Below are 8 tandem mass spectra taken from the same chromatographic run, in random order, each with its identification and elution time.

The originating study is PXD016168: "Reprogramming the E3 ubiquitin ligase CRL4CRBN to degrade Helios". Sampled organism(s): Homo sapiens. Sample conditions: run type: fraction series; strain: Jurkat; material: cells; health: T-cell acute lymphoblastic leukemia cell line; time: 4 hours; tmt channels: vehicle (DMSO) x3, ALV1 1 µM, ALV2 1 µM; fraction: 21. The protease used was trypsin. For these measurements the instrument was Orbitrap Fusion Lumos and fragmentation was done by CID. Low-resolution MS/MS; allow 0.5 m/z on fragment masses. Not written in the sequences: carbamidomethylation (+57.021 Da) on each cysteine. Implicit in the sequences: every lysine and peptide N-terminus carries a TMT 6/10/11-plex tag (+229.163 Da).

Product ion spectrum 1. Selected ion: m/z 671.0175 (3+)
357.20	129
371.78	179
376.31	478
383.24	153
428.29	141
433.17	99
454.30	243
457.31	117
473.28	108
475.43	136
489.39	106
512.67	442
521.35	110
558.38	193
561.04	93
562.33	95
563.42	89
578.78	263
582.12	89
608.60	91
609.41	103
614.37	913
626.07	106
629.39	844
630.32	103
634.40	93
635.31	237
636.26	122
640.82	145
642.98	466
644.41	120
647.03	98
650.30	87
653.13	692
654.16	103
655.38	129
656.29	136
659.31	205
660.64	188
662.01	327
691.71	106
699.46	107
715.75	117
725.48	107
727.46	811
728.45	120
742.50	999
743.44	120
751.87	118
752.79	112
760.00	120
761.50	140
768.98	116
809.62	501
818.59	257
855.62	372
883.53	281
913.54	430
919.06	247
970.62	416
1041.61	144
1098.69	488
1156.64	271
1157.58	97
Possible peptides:
  DGGVAIIDQWICAHAR (0.99)
Peaks accounted for: 742.50 [b6], 614.37 [y5], 629.39 [b5], 727.46 [y6], 1098.69 [b9], 642.98 [b10^2+], 913.54 [y7], 970.62 [b8], 855.62 [b7], 883.53 [b14^2+], 1156.64 [y9], 578.78 [y9^2+], 919.06 [b15^2+], 454.30 [y4], 635.31 [y10^2+], 558.38 [b4], 383.24 [y3], 1041.61 [y8], 728.45 [y6 M+1], 743.44 [b6 M+1], 457.31 [y7^2+], 521.35 [y8^2+], 699.46 [b11^2+], 630.32 [b5 M+1], 1157.58 [y9 M+1]
Retention time: 185.9 min

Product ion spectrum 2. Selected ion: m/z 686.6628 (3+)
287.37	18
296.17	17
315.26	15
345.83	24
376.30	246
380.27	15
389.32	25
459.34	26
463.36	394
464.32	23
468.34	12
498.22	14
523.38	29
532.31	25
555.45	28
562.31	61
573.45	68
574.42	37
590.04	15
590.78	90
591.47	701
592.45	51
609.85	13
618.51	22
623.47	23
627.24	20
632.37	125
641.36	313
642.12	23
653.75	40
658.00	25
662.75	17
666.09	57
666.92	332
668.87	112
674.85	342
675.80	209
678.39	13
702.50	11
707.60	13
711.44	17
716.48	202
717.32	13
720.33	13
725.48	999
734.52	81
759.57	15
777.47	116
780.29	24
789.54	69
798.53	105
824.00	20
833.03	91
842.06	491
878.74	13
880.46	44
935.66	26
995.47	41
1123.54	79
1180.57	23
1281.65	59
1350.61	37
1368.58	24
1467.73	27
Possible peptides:
  ADDM(+15.99)SDDQGTSVQSK (0.99)
Peaks accounted for: 725.48 [b12-H2O^2+], 591.47 [y3], 842.06 [b14^2+], 463.36 [y2], 641.36 [b10^2+], 376.30 [y1], 632.37 [b10-H2O^2+], 777.47 [y5], 798.53 [b13^2+], 833.03 [b14-H2O^2+], 590.78 [b9^2+], 734.52 [b12^2+], 1123.54 [b8], 789.54 [b13-H2O^2+], 573.45 [y3-H2O], 562.31 [b8^2+], 1281.65 [b10], 592.45 [y3 M+1], 880.46 [b6], 995.47 [b7], 1350.61 [b11-H2O], 523.38 [y8-H2O^2+], 1467.73 [b12], 935.66 [y7], 459.34 [y7-H2O^2+], 532.31 [y8^2+], 389.32 [y5^2+], 345.83 [y4^2+], 1368.58 [b11], 1180.57 [b9], 464.32 [y2 M+1], 678.39 [b4]
Retention time: 18.3 min

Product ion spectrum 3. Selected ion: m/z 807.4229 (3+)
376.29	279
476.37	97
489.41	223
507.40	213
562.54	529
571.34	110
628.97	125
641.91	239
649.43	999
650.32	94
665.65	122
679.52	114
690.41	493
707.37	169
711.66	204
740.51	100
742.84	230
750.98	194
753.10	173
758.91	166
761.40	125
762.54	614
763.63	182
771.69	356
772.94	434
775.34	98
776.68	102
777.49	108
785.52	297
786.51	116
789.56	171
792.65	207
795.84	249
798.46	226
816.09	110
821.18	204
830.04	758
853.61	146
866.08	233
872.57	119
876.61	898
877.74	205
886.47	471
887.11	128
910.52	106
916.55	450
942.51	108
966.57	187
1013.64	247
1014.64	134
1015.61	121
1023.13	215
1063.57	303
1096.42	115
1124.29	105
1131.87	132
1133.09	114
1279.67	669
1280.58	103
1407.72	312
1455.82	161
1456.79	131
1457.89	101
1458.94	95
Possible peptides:
  DETDLLFTDQHNICLK (0.99)
Peaks accounted for: 649.43 [y3], 876.61 [y5], 830.04 [b12^2+], 1279.67 [b9], 762.54 [y4], 690.41 [b4], 886.47 [b13^2+], 916.55 [b6], 772.94 [b11^2+], 1407.72 [b10], 1063.57 [b7], 785.52 [b5-H2O], 376.29 [y1], 1013.64 [y6], 866.08 [y12^2+], 489.41 [y2], 1023.13 [b15^2+], 507.40 [y6^2+], 877.74 [y5 M+1], 821.18 [b12-H2O^2+], 966.57 [b14^2+], 763.63 [y4 M+1], 753.10 [y10^2+], 1014.64 [y6 M+1], 628.97 [y8^2+], 786.51 [b5-H2O M+1], 679.52 [y9^2+], 571.34 [y7^2+], 1280.58 [b9 M+1], 650.32 [y3 M+1]
Retention time: 147.1 min

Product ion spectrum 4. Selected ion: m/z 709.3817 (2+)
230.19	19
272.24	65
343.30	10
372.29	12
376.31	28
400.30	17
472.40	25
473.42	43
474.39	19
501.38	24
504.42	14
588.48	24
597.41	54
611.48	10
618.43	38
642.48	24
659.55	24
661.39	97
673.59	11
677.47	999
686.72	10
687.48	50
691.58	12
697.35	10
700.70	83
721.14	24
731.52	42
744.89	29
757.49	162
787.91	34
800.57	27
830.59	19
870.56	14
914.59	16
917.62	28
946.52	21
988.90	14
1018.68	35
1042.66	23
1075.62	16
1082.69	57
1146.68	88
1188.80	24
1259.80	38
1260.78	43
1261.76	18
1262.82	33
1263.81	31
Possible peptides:
  LEAVDLM(+15.99)EPR (0.99)
Peaks accounted for: 757.49 [b5], 661.39 [y5], 1146.68 [b8], 700.70 [p-H2O^2+], 272.24 [y2], 472.40 [b2], 642.48 [b4], 946.52 [y8], 870.56 [b6], 343.30 [b1]
Retention time: 85.6 min

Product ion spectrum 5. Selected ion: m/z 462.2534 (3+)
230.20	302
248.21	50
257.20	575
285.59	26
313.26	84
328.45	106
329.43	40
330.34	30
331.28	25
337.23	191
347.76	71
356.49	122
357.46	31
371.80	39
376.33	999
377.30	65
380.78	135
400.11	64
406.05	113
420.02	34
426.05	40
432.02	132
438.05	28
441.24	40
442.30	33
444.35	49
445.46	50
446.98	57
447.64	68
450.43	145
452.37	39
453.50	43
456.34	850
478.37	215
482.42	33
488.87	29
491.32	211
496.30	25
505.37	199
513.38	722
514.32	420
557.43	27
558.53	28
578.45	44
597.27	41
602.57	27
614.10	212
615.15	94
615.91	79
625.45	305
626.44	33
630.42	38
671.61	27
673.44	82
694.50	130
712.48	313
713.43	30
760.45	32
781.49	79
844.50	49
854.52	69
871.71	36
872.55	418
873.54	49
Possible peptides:
  TFFSCHK (0.99)
Peaks accounted for: 376.33 [y1], 456.34 [p-H2O^3+], 513.38 [y2], 257.20 [y2^2+], 872.55 [b5], 712.48 [b4], 625.45 [b3], 478.37 [b2], 505.37 [b6^2+], 337.23 [y3^2+], 450.43 [a2], 380.78 [y4^2+], 694.50 [b4-H2O], 313.26 [b3^2+], 673.44 [y3], 854.52 [b5-H2O], 377.30 [y1 M+1], 873.54 [b5 M+1], 626.44 [b3 M+1], 760.45 [y4], 713.43 [b4 M+1]
Retention time: 55.6 min

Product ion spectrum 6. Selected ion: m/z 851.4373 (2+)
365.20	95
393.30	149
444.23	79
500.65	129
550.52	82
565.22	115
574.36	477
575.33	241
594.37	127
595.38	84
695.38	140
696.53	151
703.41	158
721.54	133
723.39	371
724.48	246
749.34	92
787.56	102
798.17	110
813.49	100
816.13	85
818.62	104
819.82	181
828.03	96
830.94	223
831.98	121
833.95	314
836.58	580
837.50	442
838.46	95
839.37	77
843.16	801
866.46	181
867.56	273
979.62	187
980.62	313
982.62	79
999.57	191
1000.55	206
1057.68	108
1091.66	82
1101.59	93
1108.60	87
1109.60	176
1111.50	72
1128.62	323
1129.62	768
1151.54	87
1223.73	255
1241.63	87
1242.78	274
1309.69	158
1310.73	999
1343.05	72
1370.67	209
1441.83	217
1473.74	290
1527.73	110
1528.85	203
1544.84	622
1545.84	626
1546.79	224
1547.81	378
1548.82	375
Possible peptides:
  YSNELYELQASR (0.99)
Peaks accounted for: 836.58 [b5], 574.36 [y5], 723.39 [b4], 1128.62 [b7], 1223.73 [b8-H2O], 575.33 [y5 M+1], 999.57 [b6], 979.62 [y8], 866.46 [y7], 703.41 [y6], 1309.69 [y11], 393.30 [b1], 695.38 [a4], 594.37 [b3], 1527.73 [b11], 818.62 [b5-H2O], 365.20 [a1], 1241.63 [b8], 1108.60 [y9], 1091.66 [y9-NH3], 444.23 [y4-NH3], 982.62 [b6-NH3], 1111.50 [b7-NH3]
Retention time: 90.5 min

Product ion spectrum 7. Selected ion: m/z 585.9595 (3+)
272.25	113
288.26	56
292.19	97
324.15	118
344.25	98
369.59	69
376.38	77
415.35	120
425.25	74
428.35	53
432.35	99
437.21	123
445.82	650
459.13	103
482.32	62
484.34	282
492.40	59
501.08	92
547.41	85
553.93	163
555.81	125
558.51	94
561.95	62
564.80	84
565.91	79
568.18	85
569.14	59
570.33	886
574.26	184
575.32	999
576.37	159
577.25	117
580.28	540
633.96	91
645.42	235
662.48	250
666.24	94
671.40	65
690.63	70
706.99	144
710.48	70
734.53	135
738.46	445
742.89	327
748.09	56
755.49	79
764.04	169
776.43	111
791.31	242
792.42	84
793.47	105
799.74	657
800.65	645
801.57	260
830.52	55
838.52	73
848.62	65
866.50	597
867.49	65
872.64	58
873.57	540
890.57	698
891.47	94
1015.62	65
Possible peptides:
  NACYQPMSFRPR (0.99)
Peaks accounted for: 575.32 [b3 or y4], 890.57 [y7], 445.82 [y7^2+], 866.50 [b5], 580.28 [p-H2O^3+], 738.46 [b4], 742.89 [b10^2+], 662.48 [y5], 645.42 [y5-NH3], 706.99 [y11^2+], 415.35 [b2], 272.25 [y2], 793.47 [y6], 344.25 [b1], 891.47 [y7 M+1], 547.41 [a3], 838.52 [a5], 710.48 [a4], 671.40 [y10^2+], 867.49 [b5 M+1], 482.32 [b6^2+], 872.64 [y7-H2O], 428.35 [y3]
Retention time: 51.9 min

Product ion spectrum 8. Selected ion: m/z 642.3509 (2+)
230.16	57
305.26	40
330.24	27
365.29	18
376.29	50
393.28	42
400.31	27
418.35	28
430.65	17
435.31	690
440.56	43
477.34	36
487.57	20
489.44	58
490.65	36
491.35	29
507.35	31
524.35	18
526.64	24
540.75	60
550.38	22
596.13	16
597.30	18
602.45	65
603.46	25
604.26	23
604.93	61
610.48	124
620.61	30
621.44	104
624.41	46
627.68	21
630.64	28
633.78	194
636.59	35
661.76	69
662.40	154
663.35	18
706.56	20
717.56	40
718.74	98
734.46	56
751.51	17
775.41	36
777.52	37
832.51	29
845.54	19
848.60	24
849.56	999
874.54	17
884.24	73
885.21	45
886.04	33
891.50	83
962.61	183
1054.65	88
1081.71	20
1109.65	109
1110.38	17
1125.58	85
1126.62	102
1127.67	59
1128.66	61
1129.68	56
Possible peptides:
  YNNLDLFR (0.99)
Peaks accounted for: 849.56 [b5], 435.31 [y3], 962.61 [b6], 1109.65 [b7], 621.44 [b3], 891.50 [y7], 489.44 [b2-H2O], 734.46 [b4], 393.28 [b1], 305.26 [y2-NH3], 777.52 [y6], 507.35 [b2], 832.51 [b5-NH3], 418.35 [y3-NH3], 550.38 [y4], 365.29 [a1], 874.54 [y7-NH3]
Retention time: 115.3 min